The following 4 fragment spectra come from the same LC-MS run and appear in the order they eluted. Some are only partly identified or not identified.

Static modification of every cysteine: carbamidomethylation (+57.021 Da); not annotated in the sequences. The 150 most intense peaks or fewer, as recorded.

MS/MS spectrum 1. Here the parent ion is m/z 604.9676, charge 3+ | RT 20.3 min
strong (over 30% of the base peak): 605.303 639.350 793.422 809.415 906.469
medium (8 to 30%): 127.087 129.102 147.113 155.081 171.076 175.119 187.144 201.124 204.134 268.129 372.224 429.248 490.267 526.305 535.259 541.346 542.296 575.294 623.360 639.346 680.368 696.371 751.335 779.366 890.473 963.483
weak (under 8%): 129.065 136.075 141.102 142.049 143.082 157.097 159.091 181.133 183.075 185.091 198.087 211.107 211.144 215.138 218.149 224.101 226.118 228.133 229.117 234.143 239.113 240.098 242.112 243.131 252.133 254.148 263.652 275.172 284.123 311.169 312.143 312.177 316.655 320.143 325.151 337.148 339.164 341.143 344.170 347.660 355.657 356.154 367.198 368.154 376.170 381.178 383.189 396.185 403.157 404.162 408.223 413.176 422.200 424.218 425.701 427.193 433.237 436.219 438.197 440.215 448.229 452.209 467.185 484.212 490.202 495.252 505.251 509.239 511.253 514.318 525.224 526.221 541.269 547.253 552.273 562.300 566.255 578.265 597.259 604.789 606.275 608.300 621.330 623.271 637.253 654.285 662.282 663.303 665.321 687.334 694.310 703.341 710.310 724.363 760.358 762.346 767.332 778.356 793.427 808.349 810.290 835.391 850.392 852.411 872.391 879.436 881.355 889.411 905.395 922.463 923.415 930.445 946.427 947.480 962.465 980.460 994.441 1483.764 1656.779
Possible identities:
1. VGPP(+15.99)GPSGNAGPP(+15.99)GPP(+15.99)GPAGK [0.65]
Peaks accounted for: 129.102 (a2), 147.113 (y1), 157.097 (b2), 204.134 (y2), 224.101 (int. GPS-H2O), 226.118 (int. AGP), 242.112 (int. GPS), 254.148 (b3), 268.129 (int. GPP(+15.99)), 275.172 (y3), 325.151 (int. GPP(+15.99)G), 339.164 (int. AGPP(+15.99)), 356.154 (int. PSGN), 367.198 (b4), 372.224 (y4), 381.178 (int. P(+15.99)GPP(+15.99)), 396.185 (int. P(+15.99)GPAG), 424.218 (b5), 427.193 (int. PSGNA), 429.248 (y5), 436.219 (int. PP(+15.99)GPA), 438.197 (int. P(+15.99)GPP(+15.99)G), 484.212 (int. PSGNAG), 509.239 (int. PP(+15.99)GPSG), 542.296 (y6), 608.300 (b7), 639.346 (y7), 665.321 (b8), 696.371 (y8), 762.346 (b9-NH3), 779.366 (b9), 809.415 (y9), 889.411 (b11-H2O), 906.469 (y10), 963.483 (y11), 1656.779 (y19)

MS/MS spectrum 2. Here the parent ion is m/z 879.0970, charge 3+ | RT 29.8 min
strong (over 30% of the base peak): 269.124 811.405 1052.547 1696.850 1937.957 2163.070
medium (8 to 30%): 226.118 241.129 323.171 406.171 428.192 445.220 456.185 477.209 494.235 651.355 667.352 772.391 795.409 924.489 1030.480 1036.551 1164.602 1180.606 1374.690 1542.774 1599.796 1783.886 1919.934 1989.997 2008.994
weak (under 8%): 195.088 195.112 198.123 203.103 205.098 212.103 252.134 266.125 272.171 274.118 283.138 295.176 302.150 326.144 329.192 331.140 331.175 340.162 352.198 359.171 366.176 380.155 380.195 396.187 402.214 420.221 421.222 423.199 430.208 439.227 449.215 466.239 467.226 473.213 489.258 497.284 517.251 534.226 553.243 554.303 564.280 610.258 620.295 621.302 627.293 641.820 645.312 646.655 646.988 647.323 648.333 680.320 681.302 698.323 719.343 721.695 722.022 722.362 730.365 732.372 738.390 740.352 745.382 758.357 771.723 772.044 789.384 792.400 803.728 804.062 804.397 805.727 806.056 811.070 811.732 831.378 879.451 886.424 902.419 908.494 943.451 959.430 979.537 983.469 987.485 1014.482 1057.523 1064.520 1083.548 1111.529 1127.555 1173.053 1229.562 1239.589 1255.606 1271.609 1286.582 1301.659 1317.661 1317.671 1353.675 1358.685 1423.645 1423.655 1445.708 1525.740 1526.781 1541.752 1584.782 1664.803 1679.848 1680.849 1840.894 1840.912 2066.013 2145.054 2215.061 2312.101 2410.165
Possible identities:
1. GFPGNPGAPGSPGPAGHQGAIGSP(+15.99)GPAGPR [0.75]
Peaks accounted for: 195.088 (int. GH), 205.098 (b2), 212.103 (int. NP), 226.118 (int. PGA), 252.134 (int. PGP), 266.125 (int. HQ), 269.124 (int. PGN), 272.171 (y2), 283.138 (int. GAPG), 302.150 (b3), 323.171 (int. PGAP), 326.144 (int. GNPG), 329.192 (y3), 331.175 (a4), 340.162 (int. NPGA), 359.171 (b4), 366.176 (int. PGNP), 380.195 (int. PGAPG), 396.187 (int. PGSPG), 423.199 (int. PGNPG), 445.220 (a5), 456.185 (b5-NH3), 467.226 (int. PGAPGS), 473.213 (b5), 489.258 (y11-H2O^2+), 494.235 (int. PGNPGA), 497.284 (y5), 517.251 (int. PGPAGH), 553.243 (b6-NH3), 554.303 (y6), 610.258 (b7-NH3), 627.293 (b7), 667.352 (y7), 680.320 (b8-H2O), 681.302 (b8-NH3), 698.323 (b8), 811.070 (y28^3+), 811.405 (y9), 924.489 (y10), 1052.547 (y12), 1180.606 (y13), 1317.661 (y14), 1374.690 (y15), 1525.740 (y17-NH3), 1542.774 (y17), 1599.796 (y18), 1696.850 (y19), 1783.886 (y20), 1840.912 (y21), 1919.934 (y22-H2O), 1937.957 (y22), 2008.994 (y23), 2066.013 (y24), 2145.054 (y25-H2O), 2163.070 (y25)

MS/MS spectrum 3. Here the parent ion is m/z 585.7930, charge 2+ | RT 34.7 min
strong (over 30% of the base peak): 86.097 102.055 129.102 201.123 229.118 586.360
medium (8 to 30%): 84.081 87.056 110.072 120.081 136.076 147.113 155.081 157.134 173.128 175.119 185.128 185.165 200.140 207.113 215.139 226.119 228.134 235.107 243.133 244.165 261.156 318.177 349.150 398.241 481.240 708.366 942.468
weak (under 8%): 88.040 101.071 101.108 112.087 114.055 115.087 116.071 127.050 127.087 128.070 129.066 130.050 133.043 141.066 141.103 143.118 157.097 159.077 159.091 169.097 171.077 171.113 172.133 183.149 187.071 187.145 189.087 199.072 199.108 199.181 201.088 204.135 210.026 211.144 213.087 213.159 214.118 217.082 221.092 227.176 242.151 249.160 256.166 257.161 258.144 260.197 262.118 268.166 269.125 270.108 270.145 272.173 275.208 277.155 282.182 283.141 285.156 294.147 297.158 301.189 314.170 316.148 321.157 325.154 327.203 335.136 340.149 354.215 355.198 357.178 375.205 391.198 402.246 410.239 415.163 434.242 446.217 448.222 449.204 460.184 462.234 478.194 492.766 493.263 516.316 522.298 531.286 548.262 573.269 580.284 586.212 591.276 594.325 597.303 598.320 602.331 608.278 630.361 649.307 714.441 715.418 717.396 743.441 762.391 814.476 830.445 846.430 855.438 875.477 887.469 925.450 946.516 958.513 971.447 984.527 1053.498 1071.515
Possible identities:
1. GEPGN(+0.98)IGFPGPK [0.95]
Modified residues: deamidation on N5
Molecular formula: C53H79N13O17
Intensity explained: 29%
Protein match: Collagen alpha-2(I) chain (COL1A2, O46392)
Peaks accounted for: 84.081 (K-NH3 immonium), 86.097 (L/I immonium), 101.108 (K immonium), 102.055 (E immonium), 120.081 (F immonium), 129.102 (y1-H2O), 147.113 (y1), 159.077 (a2), 187.071 (b2), 244.165 (y2), 270.108 (int. PGN(+0.98)), 301.189 (y3), 398.241 (y4), 492.766 (y10^2+), 493.263 (y10^2+ isotope), 602.331 (y6), 608.278 (b7-H2O), 715.418 (y7), 830.445 (y8), 887.469 (y9), 984.527 (y10)

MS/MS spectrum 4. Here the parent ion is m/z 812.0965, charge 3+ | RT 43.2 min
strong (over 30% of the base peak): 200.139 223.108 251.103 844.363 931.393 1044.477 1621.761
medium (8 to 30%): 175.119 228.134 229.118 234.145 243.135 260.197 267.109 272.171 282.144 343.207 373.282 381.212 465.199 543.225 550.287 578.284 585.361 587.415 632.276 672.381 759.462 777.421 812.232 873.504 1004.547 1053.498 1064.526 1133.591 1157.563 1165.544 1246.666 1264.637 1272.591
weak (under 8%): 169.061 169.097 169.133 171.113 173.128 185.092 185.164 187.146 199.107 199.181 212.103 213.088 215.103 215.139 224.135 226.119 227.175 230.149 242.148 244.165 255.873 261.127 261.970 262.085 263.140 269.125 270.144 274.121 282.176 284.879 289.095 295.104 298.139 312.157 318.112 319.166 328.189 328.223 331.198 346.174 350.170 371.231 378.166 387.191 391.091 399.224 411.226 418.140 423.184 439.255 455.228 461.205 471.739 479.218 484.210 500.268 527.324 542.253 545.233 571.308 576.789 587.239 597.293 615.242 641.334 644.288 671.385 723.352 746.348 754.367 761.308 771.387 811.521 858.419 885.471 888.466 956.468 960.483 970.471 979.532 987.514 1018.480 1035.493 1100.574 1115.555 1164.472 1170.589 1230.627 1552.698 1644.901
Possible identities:
1. QVANM(+15.99)TKPTTVIEMNGDTIIIK selected as M+1 [0.90]
Modified residues: oxidation on M5
Molecular formula: C104H181N27O35S2
Intensity explained: 21%
Protein match: Fatty acid binding protein 3 (FABP3, A0A8C0P6B4)
Peaks accounted for: 187.146 (y3^2+), 200.139 (a2), 228.134 (b2), 260.197 (y2), 282.144 (b3-NH3), 328.223 (int. TII), 343.207 (y6-NH3^2+), 371.231 (y7-H2O^2+), 373.282 (y3), 387.191 (int. GDTI), 399.224 (int. PTTV), 418.140 (int. MNGD), 543.225 (b5-NH3), 587.415 (y5), 759.462 (y7), 771.387 (b7-H2O), 873.504 (y8), 970.471 (b9-NH3), 987.514 (y9-NH3), 1004.547 (y9), 1133.591 (y10), 1170.589 (b11-NH3), 1246.666 (y11), 1644.901 (y15)

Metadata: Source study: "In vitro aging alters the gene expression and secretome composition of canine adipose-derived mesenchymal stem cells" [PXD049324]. Organism of origin: Canis lupus familiaris. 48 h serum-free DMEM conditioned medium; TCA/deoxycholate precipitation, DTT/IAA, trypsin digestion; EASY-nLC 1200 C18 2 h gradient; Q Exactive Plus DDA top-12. Protease: trypsin. The instrument in this experiment was Q Exactive Plus.